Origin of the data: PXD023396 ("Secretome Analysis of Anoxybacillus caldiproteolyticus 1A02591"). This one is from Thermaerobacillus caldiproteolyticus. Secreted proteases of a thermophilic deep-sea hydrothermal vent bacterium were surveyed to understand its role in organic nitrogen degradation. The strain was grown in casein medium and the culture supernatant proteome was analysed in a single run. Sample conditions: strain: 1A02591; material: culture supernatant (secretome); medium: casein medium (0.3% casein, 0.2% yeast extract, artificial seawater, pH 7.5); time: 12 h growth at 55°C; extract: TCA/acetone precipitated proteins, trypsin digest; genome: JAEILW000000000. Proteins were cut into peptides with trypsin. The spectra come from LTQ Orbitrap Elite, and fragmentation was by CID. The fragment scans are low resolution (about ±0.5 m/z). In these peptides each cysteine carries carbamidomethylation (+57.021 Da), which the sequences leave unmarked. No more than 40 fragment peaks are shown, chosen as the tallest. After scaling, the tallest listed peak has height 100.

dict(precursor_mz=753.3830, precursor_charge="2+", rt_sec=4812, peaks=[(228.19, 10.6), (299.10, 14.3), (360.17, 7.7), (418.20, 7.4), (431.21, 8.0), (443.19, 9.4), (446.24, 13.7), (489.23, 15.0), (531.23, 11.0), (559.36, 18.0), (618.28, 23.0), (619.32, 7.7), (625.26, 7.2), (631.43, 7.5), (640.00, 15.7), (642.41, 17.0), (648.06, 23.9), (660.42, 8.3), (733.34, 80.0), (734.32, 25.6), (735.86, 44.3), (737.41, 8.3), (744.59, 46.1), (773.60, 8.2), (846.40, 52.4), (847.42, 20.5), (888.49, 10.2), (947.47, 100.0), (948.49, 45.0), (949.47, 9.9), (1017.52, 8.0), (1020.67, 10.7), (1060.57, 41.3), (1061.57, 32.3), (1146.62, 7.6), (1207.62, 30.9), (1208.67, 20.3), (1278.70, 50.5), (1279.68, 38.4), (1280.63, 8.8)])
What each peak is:
* 360.17 = y3 +NAR
* 489.23 = y4 +E
* 618.28 = y5 +E
* 733.34 = y6 +D
* 846.40 = y7 +L
* 947.47 = y8 +T
* 1060.57 = y9 +L
* 1207.62 = y10 +F
* 1278.70 = y11 +A
* 640.00 = y11^2
* 228.19 = b2 +VQ
* 299.10 = b3 +A
* 446.24 = b4 +F
* 559.36 = b5 +L
* 660.42 = b6 +T
* 773.60 = b7 +L
* 888.49 = b8 +D
* 1017.52 = b9 +E
* 1146.62 = b10 +E
* 642.41 = b6-H2O
* 418.20 = a4
* 531.23 = y9^2 or a5
* 744.59 = precursor-H2O^2
* 619.32 = y5 iso1
* 734.32 = y6 iso1
* 847.42 = y7 iso1
* 948.49 = y8 iso1
* 1061.57 = y9 iso1
* 1208.67 = y10 iso1
* 1279.68 = y11 iso1
Shortlist:
1. VQAFLTLDEENAR [0.99]
Molecular formula: C65H104N18O23; Calculated monoisotopic mass: 1504.7522 Da; Backbone bonds with an ion: 9 of 12; Protein: Glutamyl-tRNA(Gln) amidotransferase subunit A (gatA, A0A7V9ZA08); Residues: 40-52; Protein's organism: Thermaerobacillus caldiproteolyticus; Order not fixed by the main ion series: V1-Q2, N11-R13